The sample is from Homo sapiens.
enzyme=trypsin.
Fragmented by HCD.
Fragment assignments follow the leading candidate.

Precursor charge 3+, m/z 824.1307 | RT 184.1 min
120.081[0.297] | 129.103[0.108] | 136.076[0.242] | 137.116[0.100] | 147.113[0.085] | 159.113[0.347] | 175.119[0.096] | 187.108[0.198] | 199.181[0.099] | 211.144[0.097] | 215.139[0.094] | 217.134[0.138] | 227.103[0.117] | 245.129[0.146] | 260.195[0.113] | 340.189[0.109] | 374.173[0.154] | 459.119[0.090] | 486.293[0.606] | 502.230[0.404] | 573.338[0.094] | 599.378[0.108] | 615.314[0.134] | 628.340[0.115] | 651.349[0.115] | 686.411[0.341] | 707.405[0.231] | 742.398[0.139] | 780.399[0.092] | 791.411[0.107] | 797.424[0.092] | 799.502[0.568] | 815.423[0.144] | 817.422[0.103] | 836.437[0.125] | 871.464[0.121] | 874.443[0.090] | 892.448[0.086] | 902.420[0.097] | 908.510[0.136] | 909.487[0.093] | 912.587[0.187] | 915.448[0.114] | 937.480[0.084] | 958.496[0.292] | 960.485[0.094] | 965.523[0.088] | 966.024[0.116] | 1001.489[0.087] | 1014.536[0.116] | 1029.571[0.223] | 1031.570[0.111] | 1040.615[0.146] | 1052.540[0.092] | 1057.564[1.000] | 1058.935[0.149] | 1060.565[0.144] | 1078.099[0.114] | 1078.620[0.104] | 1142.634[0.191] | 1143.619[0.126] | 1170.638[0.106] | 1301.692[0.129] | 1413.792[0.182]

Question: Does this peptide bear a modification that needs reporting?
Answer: Negative.

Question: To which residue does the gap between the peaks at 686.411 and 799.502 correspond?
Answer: Measured gap 113.091 versus residue mass 113.084: a match to leucine or isoleucine (L/I).

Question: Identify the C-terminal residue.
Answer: Residue: lysine (K).

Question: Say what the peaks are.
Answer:
m/z 147.113: y1+ +K
m/z 260.195: y2+ +L
m/z 486.293: y4+ +PE
m/z 599.378: y5+ +L
m/z 686.411: y6+ +S
m/z 799.502: y7+ +L
m/z 912.587: y8+ +I
m/z 1413.792: y12+
m/z 707.405: y12++
m/z 1078.099: y19++
m/z 1142.634: y20++ +E
m/z 187.108: b2+ +SV
m/z 958.496: b9+
m/z 1057.564: b10+ +V
m/z 1301.692: b12+ +PF
m/z 651.349: b12++
m/z 836.437: b15++ +EQI
m/z 129.103: y1-H2O+
m/z 159.113: a2+
m/z 1029.571: a10+
m/z 211.144: int. LP
m/z 217.134: int. PF-CO
m/z 227.103: int. PE
m/z 245.129: int. PF
m/z 340.189: int. LPE
m/z 374.173: int. PFE
m/z 502.230: int. PFEQ
m/z 615.314: int. PFEQI
m/z 120.081: immonium F

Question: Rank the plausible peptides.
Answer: SVESSLRAQVPFEQILSLPELK
ID confidence: 0.99